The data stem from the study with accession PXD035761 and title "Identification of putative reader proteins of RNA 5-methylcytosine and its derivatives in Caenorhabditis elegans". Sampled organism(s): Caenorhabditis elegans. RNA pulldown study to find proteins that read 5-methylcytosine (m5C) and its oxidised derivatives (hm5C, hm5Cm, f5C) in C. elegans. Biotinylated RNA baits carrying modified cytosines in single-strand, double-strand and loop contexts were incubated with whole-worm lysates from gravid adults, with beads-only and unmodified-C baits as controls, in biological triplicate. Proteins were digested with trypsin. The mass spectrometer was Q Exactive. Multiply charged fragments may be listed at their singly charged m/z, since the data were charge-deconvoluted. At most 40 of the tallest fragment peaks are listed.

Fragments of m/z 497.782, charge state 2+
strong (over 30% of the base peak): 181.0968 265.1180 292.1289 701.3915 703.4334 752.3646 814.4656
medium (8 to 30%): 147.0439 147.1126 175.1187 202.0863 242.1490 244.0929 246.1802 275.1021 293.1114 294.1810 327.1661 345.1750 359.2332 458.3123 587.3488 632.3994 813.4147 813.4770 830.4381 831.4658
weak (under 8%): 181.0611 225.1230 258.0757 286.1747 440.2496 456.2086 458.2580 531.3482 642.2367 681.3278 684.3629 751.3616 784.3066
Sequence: YQATTALVK - 99%
Mods: none
Chemical formula: C45H75N11O14
Calculated mass: 993.5495 Da
Bond coverage: 5 of 8
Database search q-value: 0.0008
Protein's organism: Caenorhabditis elegans
Residues the ladder does not order: Y1-Q2, T5-L7
Fragment matches: y1 at 147.1126 | y2 at 246.1802 | b2-NH3 at 275.1021 | internal-TAL at 286.1747 | b2 at 292.1289 | internal-ATTA at 345.1750 | y5 at 531.3482 | y6 at 632.3994 | y7 at 703.4334 | y8-H2O at 813.4770 | y8-NH3 at 814.4656 | b8-H2O at 830.4381